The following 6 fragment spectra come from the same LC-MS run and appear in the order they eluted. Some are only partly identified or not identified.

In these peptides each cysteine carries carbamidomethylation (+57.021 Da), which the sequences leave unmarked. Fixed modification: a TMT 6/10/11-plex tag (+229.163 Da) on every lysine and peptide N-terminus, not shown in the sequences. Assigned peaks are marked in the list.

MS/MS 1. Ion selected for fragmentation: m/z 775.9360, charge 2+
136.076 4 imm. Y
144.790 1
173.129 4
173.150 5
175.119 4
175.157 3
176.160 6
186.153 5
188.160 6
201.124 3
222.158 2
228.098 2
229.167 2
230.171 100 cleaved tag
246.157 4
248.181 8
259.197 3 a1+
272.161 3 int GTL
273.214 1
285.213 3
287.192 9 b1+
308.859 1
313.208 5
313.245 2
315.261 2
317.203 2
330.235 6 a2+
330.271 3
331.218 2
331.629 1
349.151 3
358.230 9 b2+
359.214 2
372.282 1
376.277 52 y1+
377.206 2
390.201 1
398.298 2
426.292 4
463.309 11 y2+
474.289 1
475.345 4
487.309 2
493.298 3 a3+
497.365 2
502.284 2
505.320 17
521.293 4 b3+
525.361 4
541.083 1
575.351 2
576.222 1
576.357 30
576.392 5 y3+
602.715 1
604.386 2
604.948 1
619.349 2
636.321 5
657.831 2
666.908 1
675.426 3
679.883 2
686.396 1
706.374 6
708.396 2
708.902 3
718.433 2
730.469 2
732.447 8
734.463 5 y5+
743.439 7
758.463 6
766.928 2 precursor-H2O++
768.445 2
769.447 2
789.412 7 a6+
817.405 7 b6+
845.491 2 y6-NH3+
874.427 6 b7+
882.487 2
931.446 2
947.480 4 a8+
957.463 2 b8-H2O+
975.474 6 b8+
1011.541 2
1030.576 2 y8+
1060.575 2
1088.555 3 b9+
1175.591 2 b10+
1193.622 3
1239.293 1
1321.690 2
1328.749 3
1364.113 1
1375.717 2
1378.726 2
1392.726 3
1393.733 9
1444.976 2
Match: GAYD(-h2o)AQGTLSK (very weak, 35%)

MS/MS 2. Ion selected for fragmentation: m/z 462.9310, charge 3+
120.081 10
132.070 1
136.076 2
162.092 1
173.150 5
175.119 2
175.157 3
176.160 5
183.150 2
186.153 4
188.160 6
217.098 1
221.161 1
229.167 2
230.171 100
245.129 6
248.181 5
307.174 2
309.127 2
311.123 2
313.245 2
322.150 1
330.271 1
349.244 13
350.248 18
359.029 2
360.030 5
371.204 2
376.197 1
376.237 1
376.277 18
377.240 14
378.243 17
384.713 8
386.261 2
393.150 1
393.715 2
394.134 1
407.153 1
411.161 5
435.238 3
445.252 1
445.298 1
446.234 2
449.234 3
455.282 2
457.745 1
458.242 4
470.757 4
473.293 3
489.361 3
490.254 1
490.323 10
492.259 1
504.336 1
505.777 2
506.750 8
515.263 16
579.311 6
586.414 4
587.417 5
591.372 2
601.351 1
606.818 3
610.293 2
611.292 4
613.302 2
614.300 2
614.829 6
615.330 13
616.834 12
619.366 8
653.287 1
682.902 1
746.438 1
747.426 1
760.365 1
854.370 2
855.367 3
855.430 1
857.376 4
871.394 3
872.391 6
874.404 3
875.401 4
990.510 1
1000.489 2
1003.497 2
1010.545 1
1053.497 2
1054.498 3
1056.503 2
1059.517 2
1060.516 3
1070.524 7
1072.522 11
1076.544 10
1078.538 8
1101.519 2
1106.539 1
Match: not identified

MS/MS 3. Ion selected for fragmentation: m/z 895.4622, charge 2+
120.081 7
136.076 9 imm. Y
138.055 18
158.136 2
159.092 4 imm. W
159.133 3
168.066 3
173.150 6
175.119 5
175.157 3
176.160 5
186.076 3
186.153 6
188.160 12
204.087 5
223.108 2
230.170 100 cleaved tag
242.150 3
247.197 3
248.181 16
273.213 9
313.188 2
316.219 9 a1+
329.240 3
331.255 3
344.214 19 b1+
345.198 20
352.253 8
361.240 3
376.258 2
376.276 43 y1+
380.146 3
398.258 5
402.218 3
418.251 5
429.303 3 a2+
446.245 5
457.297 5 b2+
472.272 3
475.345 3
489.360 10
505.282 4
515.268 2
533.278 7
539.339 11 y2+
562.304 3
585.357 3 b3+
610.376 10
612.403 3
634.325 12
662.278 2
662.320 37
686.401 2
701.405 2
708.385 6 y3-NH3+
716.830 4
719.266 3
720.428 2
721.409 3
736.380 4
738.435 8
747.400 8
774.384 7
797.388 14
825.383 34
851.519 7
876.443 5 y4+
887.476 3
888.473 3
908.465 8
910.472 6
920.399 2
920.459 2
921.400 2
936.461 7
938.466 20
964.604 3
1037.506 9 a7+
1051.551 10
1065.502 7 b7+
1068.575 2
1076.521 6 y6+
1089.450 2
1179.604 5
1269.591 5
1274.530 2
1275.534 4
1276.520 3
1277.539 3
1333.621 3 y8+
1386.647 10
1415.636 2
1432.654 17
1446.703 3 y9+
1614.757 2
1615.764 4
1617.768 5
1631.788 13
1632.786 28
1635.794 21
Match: NLQEAEEWYK, carrying a sodium ion in place of a proton (+21.982 Da) at an undetermined site (strong, 90%)

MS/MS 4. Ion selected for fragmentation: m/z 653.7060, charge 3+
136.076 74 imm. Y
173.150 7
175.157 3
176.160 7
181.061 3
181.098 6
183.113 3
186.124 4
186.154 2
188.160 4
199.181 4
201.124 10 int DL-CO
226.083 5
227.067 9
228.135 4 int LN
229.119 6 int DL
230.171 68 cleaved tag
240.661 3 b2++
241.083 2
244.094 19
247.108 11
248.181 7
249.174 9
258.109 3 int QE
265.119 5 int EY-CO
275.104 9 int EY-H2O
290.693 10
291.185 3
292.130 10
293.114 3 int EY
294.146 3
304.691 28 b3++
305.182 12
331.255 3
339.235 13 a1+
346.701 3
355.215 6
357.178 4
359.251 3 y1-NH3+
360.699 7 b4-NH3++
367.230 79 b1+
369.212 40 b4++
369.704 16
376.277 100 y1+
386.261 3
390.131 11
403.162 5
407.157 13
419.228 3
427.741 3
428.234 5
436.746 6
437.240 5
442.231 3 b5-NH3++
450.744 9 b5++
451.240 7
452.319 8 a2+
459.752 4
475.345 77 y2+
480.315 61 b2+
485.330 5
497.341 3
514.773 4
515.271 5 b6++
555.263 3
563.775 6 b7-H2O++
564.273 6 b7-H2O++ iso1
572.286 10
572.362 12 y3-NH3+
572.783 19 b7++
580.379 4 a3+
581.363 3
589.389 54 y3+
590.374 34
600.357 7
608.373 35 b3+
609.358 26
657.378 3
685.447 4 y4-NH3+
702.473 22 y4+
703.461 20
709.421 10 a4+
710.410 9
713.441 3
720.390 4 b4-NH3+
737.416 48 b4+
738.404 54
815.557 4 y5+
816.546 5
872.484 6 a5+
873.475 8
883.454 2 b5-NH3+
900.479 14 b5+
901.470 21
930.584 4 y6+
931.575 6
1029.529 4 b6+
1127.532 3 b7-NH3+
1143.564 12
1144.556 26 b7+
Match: HLQEYQ(deam)DLLNVK (moderate, 80%) / HLQEYQDLLN(deam)VK (very weak, 10%) / HLQ(deam)EYQDLLNVK (very weak, 5%)
Positional isomers that this scan does not fully resolve.

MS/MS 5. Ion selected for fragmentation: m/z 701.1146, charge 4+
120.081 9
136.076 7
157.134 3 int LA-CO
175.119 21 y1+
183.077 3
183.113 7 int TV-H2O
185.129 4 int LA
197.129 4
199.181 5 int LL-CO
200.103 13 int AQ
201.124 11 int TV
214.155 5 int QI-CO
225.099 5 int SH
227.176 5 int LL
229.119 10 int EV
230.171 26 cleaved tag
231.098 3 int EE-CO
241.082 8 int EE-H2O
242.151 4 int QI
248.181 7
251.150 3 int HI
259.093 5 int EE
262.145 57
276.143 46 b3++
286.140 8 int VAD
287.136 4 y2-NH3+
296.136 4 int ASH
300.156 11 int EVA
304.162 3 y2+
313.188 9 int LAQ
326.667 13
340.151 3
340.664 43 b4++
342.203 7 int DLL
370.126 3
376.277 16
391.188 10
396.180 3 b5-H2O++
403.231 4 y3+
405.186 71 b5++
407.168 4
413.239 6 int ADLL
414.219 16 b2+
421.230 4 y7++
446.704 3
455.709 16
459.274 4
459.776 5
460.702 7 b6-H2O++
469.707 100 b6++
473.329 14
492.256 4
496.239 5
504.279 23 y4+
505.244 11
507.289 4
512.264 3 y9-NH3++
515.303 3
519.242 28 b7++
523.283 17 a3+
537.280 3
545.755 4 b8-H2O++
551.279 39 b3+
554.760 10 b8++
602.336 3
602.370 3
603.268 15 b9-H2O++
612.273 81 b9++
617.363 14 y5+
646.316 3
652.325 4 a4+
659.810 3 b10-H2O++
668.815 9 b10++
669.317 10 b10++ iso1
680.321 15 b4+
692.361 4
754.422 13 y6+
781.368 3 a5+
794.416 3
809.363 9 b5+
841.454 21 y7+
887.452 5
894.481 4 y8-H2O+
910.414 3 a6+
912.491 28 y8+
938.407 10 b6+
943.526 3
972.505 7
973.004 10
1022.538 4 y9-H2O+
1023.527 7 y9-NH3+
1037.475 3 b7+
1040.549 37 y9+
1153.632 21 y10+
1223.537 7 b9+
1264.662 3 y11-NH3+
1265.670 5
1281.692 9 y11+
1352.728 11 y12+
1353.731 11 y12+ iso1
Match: SN(-nh3)HEEEVADLLAQIQASHITVER (moderate, 70%)

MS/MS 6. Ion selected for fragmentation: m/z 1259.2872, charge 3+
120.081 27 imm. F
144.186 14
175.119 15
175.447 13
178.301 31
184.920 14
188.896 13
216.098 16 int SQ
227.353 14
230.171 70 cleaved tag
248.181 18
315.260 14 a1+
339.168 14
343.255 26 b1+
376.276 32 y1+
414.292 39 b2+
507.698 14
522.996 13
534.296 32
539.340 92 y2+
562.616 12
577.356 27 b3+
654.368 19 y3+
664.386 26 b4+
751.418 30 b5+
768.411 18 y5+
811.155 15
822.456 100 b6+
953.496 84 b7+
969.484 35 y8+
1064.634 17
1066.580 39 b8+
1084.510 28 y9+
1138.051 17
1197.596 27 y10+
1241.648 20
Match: LAYSSAMLSSAESSLDFSQSSSLLN(deam)GGSGGDYK (strong, 90%)
Intensity explained: 72% | Stretches of unproven order: S9-L23, G26-S28

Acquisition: The sample was taken from Mus musculus. Mouse model of Parkinson disease expressing A53T alpha-synuclein was compared with the same model carrying a mild mitochondrial protein import clogger (Ant1 mutant). Detergent-insoluble fractions of spinal cord were analysed by TMT proteomics to find co-aggregating mitochondrial proteins. Sample details: material: spinal cord, Triton X-100 insoluble fraction; extract: 0.5% Triton X-100 insoluble fraction. Protein cleavage by trypsin. Which instrument? Orbitrap Fusion Lumos.